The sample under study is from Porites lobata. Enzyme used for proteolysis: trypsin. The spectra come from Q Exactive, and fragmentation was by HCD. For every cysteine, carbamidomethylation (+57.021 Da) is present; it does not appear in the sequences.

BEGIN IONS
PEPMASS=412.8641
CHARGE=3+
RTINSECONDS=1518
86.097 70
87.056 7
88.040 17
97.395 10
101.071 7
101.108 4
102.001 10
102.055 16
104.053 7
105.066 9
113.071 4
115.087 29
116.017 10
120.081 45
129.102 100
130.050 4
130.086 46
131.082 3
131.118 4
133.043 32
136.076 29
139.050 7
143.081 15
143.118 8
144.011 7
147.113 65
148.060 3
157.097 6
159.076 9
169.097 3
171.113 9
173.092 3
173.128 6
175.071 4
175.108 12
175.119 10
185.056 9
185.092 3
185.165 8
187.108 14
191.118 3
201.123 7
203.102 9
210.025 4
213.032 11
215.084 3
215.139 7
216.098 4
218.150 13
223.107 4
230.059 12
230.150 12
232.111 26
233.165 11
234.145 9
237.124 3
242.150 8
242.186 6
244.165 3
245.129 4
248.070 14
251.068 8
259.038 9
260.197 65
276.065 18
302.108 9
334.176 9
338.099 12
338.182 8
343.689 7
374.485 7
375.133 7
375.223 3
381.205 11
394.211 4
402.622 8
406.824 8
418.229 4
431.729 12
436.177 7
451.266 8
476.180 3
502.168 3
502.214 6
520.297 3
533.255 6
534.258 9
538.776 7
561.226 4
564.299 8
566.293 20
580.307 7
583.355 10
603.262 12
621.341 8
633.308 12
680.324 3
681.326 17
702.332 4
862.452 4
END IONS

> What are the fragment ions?
86.097: immonium L/I
88.040: immonium D
101.108: immonium K
102.055: immonium E
129.102: y1-H2O
130.086: y1-NH3
133.043: a1
147.113: y1
242.186: y2-H2O
248.070: a2
260.197: y2
276.065: b2
375.133: b3
375.223: y3
381.205: y6++
431.729: y7++
476.180: b4
502.214: int(KEED)
538.776: y9++
633.308: y5
862.452: y7

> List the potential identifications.
CDVTKEEDIK 0.99

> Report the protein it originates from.
17-beta-hydroxysteroid dehydrogenase 14 (PLOB_00006510, A0ABN8N8V4), residues 67 to 76 (shared; other genes: 2).